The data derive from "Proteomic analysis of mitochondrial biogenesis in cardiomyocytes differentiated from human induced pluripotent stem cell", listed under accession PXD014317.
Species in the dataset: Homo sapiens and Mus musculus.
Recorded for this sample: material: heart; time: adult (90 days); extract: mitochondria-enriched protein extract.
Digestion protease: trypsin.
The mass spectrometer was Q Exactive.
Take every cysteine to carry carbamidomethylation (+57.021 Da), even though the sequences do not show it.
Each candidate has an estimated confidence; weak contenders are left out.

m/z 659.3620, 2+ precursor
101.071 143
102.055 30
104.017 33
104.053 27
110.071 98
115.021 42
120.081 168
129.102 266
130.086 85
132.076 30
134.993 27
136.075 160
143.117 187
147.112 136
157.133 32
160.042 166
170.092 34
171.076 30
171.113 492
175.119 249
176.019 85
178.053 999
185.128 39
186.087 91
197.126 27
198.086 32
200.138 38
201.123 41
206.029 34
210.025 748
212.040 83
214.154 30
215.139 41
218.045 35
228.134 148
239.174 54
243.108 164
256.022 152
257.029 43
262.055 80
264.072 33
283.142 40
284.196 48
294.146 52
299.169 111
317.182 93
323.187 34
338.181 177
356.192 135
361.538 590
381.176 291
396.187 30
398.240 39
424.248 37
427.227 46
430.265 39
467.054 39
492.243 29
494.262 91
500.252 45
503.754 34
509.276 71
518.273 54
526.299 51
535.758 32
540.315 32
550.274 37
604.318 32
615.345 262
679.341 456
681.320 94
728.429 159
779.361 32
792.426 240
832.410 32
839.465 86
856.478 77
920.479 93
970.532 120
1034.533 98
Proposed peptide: VALNQIGQISM(ox)K - near certain
Molecular formula: C56H100N16O18S
Share of listed intensity explained: 41%
Backbone bonds with an ion: 9 of 11
Observed mass: 1316.709 Da
Order not fixed by the main ion series: V1-A2, G7-Q8
Matched peaks: 171.113 = b2, 679.341 = y6, 381.176 = y3, 129.102 = y1-H2O, 615.345 = y6-CH4SO, 792.426 = y7, 143.117 = a2, 728.429 = y7-CH4SO, 101.071 = imm. Q, 147.112 = y1, 356.192 = int. LNQ, 970.532 = y9-CH4SO, 299.169 = int. ALN, 1034.533 = y9, 317.182 = y3-CH4SO, 920.479 = y8, 494.262 = y4, 130.086 = y1-NH3, 509.276 = b5-NH3, 294.146 = y2, 526.299 = b5, 284.196 = b3, 427.227 = int. ALNQ, 430.265 = y4-CH4SO, 398.240 = b4, 604.318 = y5-H2O, 104.053 = imm. M